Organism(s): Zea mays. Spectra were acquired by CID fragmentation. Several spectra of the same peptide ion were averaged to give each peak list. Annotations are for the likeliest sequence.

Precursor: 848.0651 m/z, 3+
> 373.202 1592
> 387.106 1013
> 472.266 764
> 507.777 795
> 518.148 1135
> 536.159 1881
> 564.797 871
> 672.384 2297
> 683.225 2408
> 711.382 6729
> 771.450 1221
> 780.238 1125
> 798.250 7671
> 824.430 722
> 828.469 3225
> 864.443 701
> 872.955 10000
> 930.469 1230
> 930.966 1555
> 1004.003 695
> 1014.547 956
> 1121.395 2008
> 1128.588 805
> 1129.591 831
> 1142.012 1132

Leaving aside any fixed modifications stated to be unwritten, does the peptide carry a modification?
No, none.

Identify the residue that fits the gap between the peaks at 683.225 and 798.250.
With a residue mass of 115.027, aspartate (D) matches the gap of 115.025.

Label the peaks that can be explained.
373.202 (y3), 472.266 (y4), 672.384 (y6), 771.450 (y7), 828.469 (y8), 1014.547 (y9), 507.777 (y9^2+), 1128.588 (y10), 564.797 (y10^2+), 711.382 (y13^2+), 824.430 (y15^2+), 872.955 (y16^2+), 930.469 (y17^2+), 1004.003 (y18^2+), 536.159 (b5), 683.225 (b6), 798.250 (b7), 1121.395 (b10), 864.443 (y16-17^2+), 387.106 (b4-18), 518.148 (b5-18), 780.238 (b7-18), 930.966 (y17^2+ M+1), 1129.591 (y10 M+1)

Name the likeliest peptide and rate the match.
DDSSMFDPPEPPVNWGVSIVPEK, 0.99

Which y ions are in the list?
y3, y4, y6, y7, y8, y9, y10, y13, y15, y16, y17 and y18.

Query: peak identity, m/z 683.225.
Peak m/z 683.225 -> b6: the first 6 residues (DDSSMF), charge 1+.